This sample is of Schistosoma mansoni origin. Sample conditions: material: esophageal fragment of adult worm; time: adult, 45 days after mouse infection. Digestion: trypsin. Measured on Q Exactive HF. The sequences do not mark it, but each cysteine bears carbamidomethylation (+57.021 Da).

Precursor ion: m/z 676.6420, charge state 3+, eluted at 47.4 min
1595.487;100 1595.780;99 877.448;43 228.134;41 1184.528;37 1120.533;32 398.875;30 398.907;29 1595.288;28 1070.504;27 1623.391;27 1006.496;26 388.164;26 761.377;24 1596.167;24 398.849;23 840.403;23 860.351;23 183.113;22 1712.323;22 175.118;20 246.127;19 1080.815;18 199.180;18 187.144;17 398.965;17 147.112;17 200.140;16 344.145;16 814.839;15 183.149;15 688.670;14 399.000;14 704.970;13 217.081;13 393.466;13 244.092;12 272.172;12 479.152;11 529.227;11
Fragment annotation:
mz,ion
175.118,y1 +R
840.403,y6
1070.504,y8 +ET
1184.528,y9 +N
228.134,b2 +LN
388.164,b3 +C
877.448,y7-CH4SO
1006.496,y8-CH4SO
1120.533,y9-CH4SO
200.140,a2
Candidate sequences:
* LNCIDDINETFNEM(ox)KR (90%)
PTMs: oxidation on M14; Formula: C83H134N24O31S2; Cleavages seen: 6 of 15; Order not fixed by the main ion series: L1-N2, I4-I7, E9-T10, F11-K15